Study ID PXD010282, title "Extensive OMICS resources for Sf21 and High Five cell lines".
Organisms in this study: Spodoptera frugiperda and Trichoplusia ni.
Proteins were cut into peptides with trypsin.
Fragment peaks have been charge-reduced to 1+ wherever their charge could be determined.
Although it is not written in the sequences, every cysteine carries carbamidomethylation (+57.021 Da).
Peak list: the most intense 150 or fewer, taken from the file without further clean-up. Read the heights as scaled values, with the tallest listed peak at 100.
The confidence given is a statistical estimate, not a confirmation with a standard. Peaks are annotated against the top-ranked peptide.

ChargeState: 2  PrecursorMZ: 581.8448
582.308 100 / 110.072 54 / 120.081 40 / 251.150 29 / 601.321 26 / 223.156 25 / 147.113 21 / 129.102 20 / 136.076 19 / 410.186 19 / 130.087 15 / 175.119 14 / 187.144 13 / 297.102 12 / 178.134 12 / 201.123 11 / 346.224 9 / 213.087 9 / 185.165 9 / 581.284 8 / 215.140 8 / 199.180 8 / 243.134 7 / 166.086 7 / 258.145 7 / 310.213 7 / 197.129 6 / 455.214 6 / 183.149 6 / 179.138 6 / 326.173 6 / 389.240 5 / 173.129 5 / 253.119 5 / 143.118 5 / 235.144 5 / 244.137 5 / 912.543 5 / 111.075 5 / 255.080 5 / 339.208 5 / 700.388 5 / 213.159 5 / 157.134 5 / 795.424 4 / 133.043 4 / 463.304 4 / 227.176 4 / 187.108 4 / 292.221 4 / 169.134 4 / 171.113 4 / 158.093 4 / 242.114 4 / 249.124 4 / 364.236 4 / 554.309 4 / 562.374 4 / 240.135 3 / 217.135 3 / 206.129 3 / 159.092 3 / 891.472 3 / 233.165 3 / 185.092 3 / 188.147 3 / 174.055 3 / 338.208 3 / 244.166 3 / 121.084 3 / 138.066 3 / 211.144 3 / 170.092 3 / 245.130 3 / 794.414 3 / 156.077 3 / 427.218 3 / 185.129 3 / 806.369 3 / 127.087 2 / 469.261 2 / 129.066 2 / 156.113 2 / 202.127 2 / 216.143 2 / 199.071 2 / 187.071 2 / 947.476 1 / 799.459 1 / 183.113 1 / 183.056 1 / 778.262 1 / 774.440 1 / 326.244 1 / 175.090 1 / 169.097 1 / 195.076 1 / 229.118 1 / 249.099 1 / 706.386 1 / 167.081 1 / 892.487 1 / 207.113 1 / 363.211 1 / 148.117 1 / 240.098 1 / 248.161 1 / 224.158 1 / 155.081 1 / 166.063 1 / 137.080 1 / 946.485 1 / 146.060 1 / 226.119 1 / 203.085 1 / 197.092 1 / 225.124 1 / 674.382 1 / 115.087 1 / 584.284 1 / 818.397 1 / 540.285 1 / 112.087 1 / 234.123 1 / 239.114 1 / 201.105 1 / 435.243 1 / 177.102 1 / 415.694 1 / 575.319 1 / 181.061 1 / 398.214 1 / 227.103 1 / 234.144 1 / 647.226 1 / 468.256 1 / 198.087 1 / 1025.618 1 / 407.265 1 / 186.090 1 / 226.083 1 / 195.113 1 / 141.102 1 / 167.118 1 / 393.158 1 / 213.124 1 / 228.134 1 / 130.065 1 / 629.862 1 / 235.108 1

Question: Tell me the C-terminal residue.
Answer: Lysine, K.

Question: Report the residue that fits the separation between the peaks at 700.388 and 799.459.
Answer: Gap 99.071: valine (V), residue mass 99.068.

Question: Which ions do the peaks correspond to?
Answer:
  147.113 y1 +K
  389.240 y3 +LE
  601.321 y5 +PD
  700.388 y6 +V
  799.459 y7 +V
  912.543 y8 +L
  1025.618 y9 +L
  251.150 b2 +HL
  364.236 b3 +L
  463.304 b4 +V
  562.374 b5 +V
  129.102 y1-H2O
  130.087 y1-NH3
  258.145 y2-H2O
  346.224 b3-H2O
  223.156 a2
  326.173 int(PDL)
  326.244 int(LLV)
  455.214 int(PDLE)
  110.072 imm H
  111.075 imm H iso1
  148.117 y1 iso1
  224.158 a2 iso1

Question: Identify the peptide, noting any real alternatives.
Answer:
#1 HLLVVPDLEK, 99%

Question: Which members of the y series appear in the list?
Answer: y1, y3, y5, y6, y7, y8 and y9.

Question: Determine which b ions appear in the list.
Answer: b2, b3, b4 and b5.

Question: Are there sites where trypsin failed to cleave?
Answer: Zero missed sites.